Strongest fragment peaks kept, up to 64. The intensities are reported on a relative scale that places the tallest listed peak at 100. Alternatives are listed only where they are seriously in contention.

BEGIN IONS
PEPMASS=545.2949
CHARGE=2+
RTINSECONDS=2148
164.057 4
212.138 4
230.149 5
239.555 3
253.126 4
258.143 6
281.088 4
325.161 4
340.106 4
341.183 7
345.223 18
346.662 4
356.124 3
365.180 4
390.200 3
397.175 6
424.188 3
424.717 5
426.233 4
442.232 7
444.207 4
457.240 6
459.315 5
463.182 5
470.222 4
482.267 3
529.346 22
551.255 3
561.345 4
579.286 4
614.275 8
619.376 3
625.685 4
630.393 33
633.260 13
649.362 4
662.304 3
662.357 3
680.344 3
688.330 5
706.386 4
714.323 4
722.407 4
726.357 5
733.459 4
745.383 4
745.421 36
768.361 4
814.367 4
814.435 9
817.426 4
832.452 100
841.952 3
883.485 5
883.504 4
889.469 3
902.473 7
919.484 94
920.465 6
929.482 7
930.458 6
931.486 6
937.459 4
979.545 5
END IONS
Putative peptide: (cam)-LSSDTALLGR [0.80]
Measured neutral mass: 1088.575 Da
Marked peaks: 230.149 [a2], 258.143 [b2], 345.223 [y3], 529.346 [y5], 614.275 [b6-H2O], 630.393 [y6], 745.421 [y7], 814.435 [y8-H2O], 832.452 [y8], 919.484 [y9]

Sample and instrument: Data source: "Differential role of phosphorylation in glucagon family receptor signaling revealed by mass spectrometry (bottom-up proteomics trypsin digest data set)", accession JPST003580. The material is from Homo sapiens. FreeStyle 293-F lysates; anti-FLAG (or streptavidin) enrichment on AssayMap Bravo; reduction, alkylation, trypsin/Lys-C digest; nanoElute C18 80 min gradient on timsTOF Pro, DDA-PASEF and DIA-PASEF; Mascot search and Skyline quantification. Recorded for this sample: strain: FreeStyle 293-F; material: cells; treatment: biotinylated GCGR agonist; dose: 1 µM; time: 10 min. The digesting enzyme was trypsin.